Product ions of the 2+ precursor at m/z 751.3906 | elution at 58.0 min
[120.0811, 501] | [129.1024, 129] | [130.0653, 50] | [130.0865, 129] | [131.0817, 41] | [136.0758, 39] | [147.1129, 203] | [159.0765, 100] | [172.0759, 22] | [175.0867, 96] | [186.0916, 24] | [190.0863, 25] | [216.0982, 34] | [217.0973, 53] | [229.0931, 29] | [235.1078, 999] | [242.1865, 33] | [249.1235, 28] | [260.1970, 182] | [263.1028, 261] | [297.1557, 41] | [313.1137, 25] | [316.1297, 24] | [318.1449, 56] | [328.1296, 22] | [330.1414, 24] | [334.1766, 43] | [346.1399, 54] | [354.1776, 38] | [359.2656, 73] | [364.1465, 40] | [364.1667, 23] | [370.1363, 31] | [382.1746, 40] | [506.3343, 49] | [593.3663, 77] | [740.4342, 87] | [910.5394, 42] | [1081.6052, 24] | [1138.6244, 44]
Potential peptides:
1. DFTGGNGLFSFVLK 0.99
Modifications: none
Monoisotopic mass: 1500.7613 Da
Mass error: +3.6 ppm
Matched intensity: 86%
Bond coverage: 10 of 13
Order not shown by the fragments: D1-F2, G5-N6, G7-L8
Peak assignments: 235.1078 = a2 | 120.0811 = imm. F | 263.1028 = b2 | 147.1129 = y1 | 260.1970 = y2 | 130.0865 = y1-NH3 | 129.1024 = y1-H2O | 159.0765 = internal TG | 740.4342 = y6 | 593.3663 = y5 | 359.2656 = y3 | 346.1399 = b3-H2O | 506.3343 = y4 | 1138.6244 = y11 | 334.1766 = internal SFV | 910.5394 = y8 | 131.0817 = internal TG-CO | 382.1746 = internal FSF | 364.1465 = b3 | 216.0982 = internal TGG | 242.1865 = y2-H2O | 229.0931 = internal GGN | 249.1235 = internal FT | 1081.6052 = y10 | 330.1414 = internal TGGN | 364.1667 = internal FSF-H2O

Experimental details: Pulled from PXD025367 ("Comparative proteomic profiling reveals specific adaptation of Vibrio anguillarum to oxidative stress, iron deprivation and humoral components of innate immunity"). Organism: Vibrio anguillarum. The proteins were cleaved with trypsin. Data were collected with HCD fragmentation on Q Exactive.